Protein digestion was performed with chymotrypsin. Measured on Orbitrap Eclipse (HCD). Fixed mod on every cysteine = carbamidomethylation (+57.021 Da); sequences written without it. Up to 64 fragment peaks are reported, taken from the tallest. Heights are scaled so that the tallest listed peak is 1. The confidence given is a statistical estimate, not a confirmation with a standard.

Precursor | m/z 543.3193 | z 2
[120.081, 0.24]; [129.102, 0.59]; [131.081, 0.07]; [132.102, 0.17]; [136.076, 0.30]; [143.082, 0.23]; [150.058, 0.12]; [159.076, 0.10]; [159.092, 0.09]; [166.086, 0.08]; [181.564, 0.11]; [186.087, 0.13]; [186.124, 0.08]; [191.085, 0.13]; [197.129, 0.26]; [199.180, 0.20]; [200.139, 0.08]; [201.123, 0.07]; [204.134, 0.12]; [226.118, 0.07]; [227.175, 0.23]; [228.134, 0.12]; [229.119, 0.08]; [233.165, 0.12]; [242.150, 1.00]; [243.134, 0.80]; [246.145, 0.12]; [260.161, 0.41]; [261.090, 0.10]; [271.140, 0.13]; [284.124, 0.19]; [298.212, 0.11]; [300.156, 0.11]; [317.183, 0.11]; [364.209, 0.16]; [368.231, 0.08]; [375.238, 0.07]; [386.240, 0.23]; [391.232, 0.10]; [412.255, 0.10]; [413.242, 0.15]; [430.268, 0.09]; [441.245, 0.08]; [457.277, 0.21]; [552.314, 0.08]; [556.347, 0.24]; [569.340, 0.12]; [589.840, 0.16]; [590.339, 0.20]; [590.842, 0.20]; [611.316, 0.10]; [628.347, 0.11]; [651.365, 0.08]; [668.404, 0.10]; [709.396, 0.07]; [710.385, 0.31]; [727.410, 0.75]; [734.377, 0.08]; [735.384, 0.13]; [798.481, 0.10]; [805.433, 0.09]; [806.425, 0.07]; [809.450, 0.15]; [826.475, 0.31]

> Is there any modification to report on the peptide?
The answer is no.

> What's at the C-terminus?
Leucine or isoleucine (L/I).

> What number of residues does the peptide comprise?
Residue count: 11.

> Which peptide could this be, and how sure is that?
SAKVAVNGVQL
ID confidence: firm

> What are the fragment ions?
242.15 -> y2-H2O+, 243.13 -> y2-NH3+, 727.41 -> b8+, 260.16 -> y2+, 710.39 -> b8-NH3+, 826.48 -> b9+, 556.35 -> b6+, 386.24 -> b4+, 457.28 -> b5+, 132.10 -> y1+, 364.21 -> b8++, 809.45 -> b9-NH3+, 271.14 -> int VNG, 159.08 -> b2+, 798.48 -> a9+, 368.23 -> b4-H2O+, 709.40 -> b8-H2O+, 131.08 -> a2+

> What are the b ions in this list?
b2, b4, b5, b6, b8 and b9.

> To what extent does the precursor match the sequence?
The m/z should be 543.3193 in theory, so the error is 0.0 ppm.

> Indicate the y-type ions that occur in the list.
y1 and y2.